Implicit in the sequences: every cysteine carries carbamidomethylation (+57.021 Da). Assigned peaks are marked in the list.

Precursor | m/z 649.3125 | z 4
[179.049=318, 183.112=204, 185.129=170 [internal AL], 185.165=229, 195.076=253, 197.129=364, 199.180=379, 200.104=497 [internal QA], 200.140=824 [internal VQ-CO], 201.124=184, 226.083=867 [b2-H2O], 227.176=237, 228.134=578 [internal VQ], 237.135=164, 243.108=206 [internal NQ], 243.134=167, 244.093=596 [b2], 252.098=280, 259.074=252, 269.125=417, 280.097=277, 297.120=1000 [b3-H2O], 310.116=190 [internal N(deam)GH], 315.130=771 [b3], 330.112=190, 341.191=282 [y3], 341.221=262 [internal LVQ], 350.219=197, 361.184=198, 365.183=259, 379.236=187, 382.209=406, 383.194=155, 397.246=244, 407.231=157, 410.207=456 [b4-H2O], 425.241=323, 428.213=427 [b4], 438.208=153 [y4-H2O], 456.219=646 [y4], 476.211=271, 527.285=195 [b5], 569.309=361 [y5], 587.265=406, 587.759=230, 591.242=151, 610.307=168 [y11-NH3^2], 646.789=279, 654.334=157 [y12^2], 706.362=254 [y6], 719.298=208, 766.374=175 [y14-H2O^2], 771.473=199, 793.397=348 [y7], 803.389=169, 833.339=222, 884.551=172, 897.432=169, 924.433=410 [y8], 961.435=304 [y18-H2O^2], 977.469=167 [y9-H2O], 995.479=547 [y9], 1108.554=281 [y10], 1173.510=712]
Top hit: ENALVQM(ox)ADGNQAQLAMSHLN(deam)GHK
Certainty: 98%
Mods: oxidation on M7 and deamidation on N21
Calculated monoisotopic mass: 2593.2013 Da
Mass error: +7.5 ppm
Cleavages seen: 13 of 23
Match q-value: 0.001
Species: Homo sapiens
Precursor neutral mass: 2593.221 Da

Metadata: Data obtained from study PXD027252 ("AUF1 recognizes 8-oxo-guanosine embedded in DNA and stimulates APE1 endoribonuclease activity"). The analysed material came from Homo sapiens. Digestion enzyme: trypsin. Instrument and fragmentation method: Q Exactive, HCD.